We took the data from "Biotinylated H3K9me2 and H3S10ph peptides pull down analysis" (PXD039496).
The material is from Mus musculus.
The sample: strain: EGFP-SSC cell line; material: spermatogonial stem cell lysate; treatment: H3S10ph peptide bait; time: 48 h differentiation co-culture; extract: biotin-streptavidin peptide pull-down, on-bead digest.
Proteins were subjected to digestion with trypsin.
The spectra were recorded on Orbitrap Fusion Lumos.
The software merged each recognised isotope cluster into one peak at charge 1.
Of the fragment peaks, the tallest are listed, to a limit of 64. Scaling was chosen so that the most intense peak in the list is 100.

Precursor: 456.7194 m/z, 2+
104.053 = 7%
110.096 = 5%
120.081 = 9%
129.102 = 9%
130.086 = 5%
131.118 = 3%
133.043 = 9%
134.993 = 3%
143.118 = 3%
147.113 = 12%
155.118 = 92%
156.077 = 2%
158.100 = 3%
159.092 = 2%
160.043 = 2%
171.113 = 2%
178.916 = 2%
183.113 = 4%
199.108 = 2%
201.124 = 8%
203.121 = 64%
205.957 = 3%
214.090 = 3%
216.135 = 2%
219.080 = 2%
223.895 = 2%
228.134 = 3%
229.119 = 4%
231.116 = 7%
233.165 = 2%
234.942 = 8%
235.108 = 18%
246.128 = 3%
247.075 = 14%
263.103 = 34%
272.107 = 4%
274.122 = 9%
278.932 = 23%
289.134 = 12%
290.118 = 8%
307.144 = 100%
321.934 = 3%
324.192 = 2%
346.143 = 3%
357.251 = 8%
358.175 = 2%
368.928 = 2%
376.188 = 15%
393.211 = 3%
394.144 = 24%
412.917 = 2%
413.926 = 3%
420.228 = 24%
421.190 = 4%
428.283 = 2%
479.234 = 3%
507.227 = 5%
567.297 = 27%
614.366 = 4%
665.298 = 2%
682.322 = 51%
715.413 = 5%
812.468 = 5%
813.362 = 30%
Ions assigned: 147.113 = y1; 307.144 = y2; 420.228 = y3; 567.297 = y4; 682.322 = y5; 813.362 = y6; 231.116 = b2; 346.143 = b3; 129.102 = y1-H2O; 130.086 = y1-NH3; 289.134 = y2-H2O; 290.118 = y2-NH3; 665.298 = y5-NH3; 203.121 = a2; 219.080 = internal-MD-CO; 235.108 = internal-DF-CO; 246.128 = internal-LC[Carbamidomethyl]-CO; 247.075 = internal-MD; 263.103 = internal-DF; 274.122 = internal-LC[Carbamidomethyl]; 376.188 = internal-DFL; 394.144 = internal-MDF; 421.190 = internal-FLC[Carbamidomethyl]; 507.227 = internal-MDFL; 104.053 = M immonium; 120.081 = F immonium; 133.043 = C(cam) immonium
Matches:
- VMDFLC[Carbamidomethyl]K (prob. 99%)
Modifications: carbamidomethylation on C6; Monoisotopic mass: 911.4245 Da; Precursor error: -0.3 ppm; Intensity explained: 68%; Cleavages seen: 6 of 6; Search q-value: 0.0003